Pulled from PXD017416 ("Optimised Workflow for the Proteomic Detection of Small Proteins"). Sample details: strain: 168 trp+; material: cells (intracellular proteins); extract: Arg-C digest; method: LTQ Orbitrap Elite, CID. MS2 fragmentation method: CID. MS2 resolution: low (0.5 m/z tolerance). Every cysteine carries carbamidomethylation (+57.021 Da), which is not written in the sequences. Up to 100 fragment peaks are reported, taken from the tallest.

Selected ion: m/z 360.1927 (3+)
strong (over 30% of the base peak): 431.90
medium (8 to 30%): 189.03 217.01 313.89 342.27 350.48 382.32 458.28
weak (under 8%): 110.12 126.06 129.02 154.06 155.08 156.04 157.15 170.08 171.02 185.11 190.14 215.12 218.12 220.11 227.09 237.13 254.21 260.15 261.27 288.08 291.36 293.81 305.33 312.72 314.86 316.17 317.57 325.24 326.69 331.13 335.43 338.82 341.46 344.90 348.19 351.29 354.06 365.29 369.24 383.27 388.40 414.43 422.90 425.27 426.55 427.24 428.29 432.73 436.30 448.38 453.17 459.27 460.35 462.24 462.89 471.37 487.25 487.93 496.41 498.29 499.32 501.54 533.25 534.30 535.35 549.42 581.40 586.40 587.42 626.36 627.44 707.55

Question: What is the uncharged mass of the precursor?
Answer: Using (m/z − 1.00728) × 3, the mass is 1077.556 Da.

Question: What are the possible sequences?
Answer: SEVHKAISAH
Estimated confidence: near certain

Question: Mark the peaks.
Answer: 156.04: y1; 189.03: a2; 217.01: b2; 288.08: a3; 313.89: y6++; 326.69: b6++; 382.32: y7++; 427.24: y4; 428.29: y4 M+1; 431.90: y8++; 453.17: b4; 462.24: b9++; 496.41: y9++; 498.29: y5; 499.32: y5 M+1; 626.36: y6; 627.44: y6 M+1

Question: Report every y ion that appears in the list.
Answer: y1, y4, y5, y6, y7, y8 and y9.

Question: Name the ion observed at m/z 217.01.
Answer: The annotation at m/z 217.01 is b2, which stands for the first 2 residues (SE), charge 1+.